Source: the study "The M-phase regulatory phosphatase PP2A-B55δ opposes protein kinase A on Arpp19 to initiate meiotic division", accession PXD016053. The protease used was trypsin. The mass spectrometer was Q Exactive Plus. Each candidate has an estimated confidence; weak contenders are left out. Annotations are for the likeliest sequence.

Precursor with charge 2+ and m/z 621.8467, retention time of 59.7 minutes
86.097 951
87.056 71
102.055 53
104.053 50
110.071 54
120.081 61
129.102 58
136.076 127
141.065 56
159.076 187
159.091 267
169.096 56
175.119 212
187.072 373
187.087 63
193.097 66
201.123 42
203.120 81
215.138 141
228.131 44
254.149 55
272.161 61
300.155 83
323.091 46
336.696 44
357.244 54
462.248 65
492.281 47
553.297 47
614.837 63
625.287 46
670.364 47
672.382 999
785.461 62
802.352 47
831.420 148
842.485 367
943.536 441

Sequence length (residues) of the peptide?
Residue count: 11.

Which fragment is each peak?
y1 +R (175.119) | y3 +TW (462.248) | y5 +PL (672.382) | y5++ (336.696) | y6 +L (785.461) | y7 +G (842.485) | y8 +T (943.536) | b2 +GE (187.072) | b3 +L (300.155) | b6-H2O (553.297) | a2 (159.076) | a3 (272.161) | LT internal (215.138) | imm(L/I) (86.097) | imm(E) (102.055) | imm(W) (159.091)

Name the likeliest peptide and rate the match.
GELTGLPLTWR (99%)